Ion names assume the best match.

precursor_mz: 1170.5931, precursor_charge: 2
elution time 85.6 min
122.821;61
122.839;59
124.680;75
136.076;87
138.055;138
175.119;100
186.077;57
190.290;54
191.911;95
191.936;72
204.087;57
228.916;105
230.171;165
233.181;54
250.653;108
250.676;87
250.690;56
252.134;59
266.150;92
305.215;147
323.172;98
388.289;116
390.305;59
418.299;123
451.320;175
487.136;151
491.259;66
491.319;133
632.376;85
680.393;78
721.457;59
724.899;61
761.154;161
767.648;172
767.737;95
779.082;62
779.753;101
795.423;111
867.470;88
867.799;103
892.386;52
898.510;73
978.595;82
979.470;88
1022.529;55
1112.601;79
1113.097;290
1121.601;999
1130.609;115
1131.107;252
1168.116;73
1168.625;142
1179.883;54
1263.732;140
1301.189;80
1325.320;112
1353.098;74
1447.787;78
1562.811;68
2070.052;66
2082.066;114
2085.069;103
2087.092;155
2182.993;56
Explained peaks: 305.215 [whole tag], 390.305 [a1], 418.299 [b1], 451.320 [y1], 632.376 [y9 2+], 680.393 [b3], 721.457 [y4], 795.423 [b4], 978.595 [y7], 979.470 [b6-H3PO4], 1121.601 [prec-H3PO4 2+], 1263.732 [y9], 1447.787 [y11-H3PO4], 1562.811 [y12-H3PO4]
Top hit: (+304.21)-LFDDS(+79.97)DERGTVGNVK(+304.21), probability 99%
Mods: a TMTpro tag on the N-terminus, phosphorylation on S5 and a TMTpro tag on K15 | Matched intensity: 32% | Cleavages seen: 7 of 14 | Protein: 17S U2 SnRNP complex component HTATSF1 (Htatsf1, Q8BGC0) | Protein's organism: Mus musculus | Measured neutral mass: 2339.172 Da | Residues whose order the peaks leave open: F2-D3, S5-D6, E7-R8, G9-V11, G12-V14

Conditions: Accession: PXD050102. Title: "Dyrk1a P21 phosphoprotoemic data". The biological material was derived from Mus musculus. Sample details: material: whole brain; time: postnatal day 21; extract: phosphopeptide immunoaffinity enrichment. Protease: trypsin. Setup: Orbitrap Fusion, HCD.